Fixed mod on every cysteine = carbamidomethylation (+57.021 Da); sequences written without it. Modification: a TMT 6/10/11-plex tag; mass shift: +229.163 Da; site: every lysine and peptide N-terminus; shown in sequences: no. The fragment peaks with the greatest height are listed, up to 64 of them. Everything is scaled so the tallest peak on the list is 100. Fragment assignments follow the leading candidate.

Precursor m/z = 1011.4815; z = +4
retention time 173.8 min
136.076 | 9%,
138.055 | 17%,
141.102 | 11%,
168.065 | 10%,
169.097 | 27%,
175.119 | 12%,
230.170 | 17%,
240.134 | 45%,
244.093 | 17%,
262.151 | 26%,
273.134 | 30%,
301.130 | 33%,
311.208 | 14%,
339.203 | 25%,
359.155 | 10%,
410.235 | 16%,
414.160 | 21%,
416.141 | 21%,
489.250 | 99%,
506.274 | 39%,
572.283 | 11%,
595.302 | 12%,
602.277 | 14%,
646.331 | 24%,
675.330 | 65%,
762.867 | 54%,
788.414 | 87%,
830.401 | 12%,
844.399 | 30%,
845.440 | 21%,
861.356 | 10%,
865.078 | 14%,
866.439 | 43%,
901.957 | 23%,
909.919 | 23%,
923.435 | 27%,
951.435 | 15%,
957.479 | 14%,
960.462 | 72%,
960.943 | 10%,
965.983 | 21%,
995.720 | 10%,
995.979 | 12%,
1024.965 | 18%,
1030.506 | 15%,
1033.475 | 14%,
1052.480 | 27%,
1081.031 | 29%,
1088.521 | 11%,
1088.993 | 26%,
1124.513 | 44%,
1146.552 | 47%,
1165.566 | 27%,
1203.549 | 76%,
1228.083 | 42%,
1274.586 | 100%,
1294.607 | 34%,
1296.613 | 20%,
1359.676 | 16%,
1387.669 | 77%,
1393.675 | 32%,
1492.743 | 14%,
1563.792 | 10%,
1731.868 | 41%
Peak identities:
* 175.119 = y1 +R
* 262.151 = y2 +S
* 506.274 = y4 +PF
* 489.250 = b3 +GSD
* 675.330 = b4 +W
* 788.414 = b5 +L
* 845.440 = b6 +G
* 960.462 = b7 +D
* 1088.521 = b8 +Q
* 1203.549 = b9 +D
* 1274.586 = b10 +A
* 1387.669 = b11 +I
* 762.867 = b12++ +H
* 844.399 = b13++ +Y
* 909.919 = b14++ +M
* 1024.965 = b16++ +TE
* 1088.993 = b17++ +Q
* 1124.513 = b18++ +A
* 646.331 = y6-CH4SO
* 923.435 = y8-CH4SO
* 1052.480 = y9-CH4SO
* 1165.566 = y10-CH4SO
* 1294.607 = y11-CH4SO
* 1393.675 = y12-CH4SO
* 1492.743 = y13-CH4SO
* 1731.868 = y16-CH4SO
* 951.435 = b15-H2O++
* 1359.676 = a11
* 141.102 = internal AP-CO
* 169.097 = internal AP
* 240.134 = internal APA
* 244.093 = internal DQ
* 273.134 = internal HY-CO
* 301.130 = internal HY
* 339.203 = internal PAAV
* 359.155 = internal TEQ
* 416.141 = internal GDQD
* 136.076 = immonium Y
* 230.170 = cleaved tag
Proposed peptides:
* GSDWLGDQDAIHYMTEQAPAAVVELENYGM[Oxidation]PFSR (0.90)
Calculated monoisotopic mass: 4041.8716 Da
Precursor error: +6.2 ppm
Share of listed intensity explained: 75%
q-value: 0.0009
Source protein: Succinate dehydrogenase [ubiquinone] flavoprotein subunit, mitochondrial (SDHA, P31040)
Position in protein: 129-162
Protein's organism: Homo sapiens
Precursor neutral mass: 4041.897 Da
Stretches of unproven order: G1-D3, T15-E16, P19-M30, P31-F32

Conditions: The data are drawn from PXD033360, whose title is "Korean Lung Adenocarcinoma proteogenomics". Sample source (organism): Homo sapiens. Sample details: material: lung tissue; clinical group: never-smoker lung adenocarcinoma without EGFR or ALK alteration; extract: tryptic peptides, high-pH reversed-phase fraction, global proteome; fraction: 7. Protein digestion was performed with trypsin. Spectra were acquired by HCD fragmentation; the instrument was Q Exactive.